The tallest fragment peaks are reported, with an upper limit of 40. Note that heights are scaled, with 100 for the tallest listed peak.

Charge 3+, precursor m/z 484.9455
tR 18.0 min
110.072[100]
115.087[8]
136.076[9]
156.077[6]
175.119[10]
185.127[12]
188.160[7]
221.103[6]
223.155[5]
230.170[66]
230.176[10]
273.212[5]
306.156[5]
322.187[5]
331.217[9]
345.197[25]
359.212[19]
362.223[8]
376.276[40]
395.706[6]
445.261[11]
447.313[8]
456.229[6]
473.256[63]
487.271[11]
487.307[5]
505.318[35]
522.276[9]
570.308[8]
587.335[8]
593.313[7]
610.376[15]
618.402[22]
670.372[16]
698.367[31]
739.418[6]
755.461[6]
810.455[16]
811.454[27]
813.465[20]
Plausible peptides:
1. (tmt)-DQPQHLEK(tmt) [99%]
Modified residues: a TMT 6/10/11-plex tag on the N-terminus and a TMT 6/10/11-plex tag on K8 | Molecular formula: C58[13C]8H107N15[15N]2O19 | Error: +0.6 ppm | Cleavages seen: 7 of 7 | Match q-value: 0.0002 | From protein: Pleckstrin homology domain-containing family A member 7 (PLEKHA7, Q6IQ23) | Protein's organism: Homo sapiens | Residues the ladder does not order: none
Interpreted peaks: 110.072 [Imm-H], 230.170 [tag ion], 473.256 [b2], 376.276 [y1], 505.318 [y2], 698.367 [b4], 345.197 [b1], 618.402 [y3], 670.372 [a4], 445.261 [a2], 570.308 [b3], 456.229 [b2-NH3], 755.461 [y4], 487.307 [y2-H2O]

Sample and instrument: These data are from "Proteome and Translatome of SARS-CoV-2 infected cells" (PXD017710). The sample under study is from Homo sapiens. The sample: run type: fraction series; material: cells; fraction: 2. Peptides were produced with trypsin as the protease. Mass spectrometer Q Exactive HF, fragmentation HCD.